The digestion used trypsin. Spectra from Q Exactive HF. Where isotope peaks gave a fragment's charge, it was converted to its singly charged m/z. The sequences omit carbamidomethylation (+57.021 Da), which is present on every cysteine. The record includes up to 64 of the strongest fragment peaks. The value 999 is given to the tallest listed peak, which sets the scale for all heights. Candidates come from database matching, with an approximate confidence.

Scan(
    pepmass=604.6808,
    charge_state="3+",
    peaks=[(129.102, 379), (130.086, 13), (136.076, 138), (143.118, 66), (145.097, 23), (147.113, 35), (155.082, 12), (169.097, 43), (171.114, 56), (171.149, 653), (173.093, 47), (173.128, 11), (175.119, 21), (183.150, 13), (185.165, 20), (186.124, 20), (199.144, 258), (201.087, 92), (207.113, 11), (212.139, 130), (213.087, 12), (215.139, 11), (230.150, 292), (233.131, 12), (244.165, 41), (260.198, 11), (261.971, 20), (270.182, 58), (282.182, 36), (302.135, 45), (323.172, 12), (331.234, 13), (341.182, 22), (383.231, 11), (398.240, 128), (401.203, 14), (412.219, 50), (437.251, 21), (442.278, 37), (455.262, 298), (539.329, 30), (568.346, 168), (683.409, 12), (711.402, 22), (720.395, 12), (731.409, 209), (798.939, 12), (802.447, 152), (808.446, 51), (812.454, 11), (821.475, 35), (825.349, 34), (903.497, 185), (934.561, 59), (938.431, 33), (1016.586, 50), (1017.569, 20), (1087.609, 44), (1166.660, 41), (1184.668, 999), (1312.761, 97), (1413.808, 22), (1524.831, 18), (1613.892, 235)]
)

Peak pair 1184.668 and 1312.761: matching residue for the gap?
The two peaks differ by 128.093; this matches lysine (K), residue mass 128.095.

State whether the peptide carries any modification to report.
Negative.

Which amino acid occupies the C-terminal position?
Lysine, written K.

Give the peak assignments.
147.113 y1 +K, 244.165 y2 +P, 398.240 y4 +PG, 455.262 y5 +G, 568.346 y6 +L, 731.409 y7 +Y, 802.447 y8 +A, 903.497 y9 +T, 1016.586 y10 +L, 1087.609 y11 +A, 1184.668 y12 +P, 1312.761 y13 +K, 1413.808 y14 +T, 1613.892 y16 +AE, 199.144 b2 +VV, 270.182 b3 +A, 129.102 y1-H2O, 130.086 y1-NH3, 1166.660 y12-H2O, 1524.831 y15-H2O, 798.939 y16-NH3++, 171.149 a2, 143.118 int. VA-CO, 145.097 int. TA-CO, 155.082 int. GP, 169.097 int. PA, 171.114 int. VA, 173.093 int. TA, 201.087 int. AE, 212.139 int. TK-H2O, 215.139 int. LT, 230.150 int. TK, 282.182 int. PAL, 302.135 int. AET, 383.231 int. PALT, 401.203 int. VAET, 136.076 Imm-Y

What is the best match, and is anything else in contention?
VVAETKPALTAYLGPGPK
Confidence: very high
Alternative assignments: none close

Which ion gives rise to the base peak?
The annotation at m/z 1184.668 is y12, which stands for the last 12 residues (PALTAYLGPGPK), charge 1+.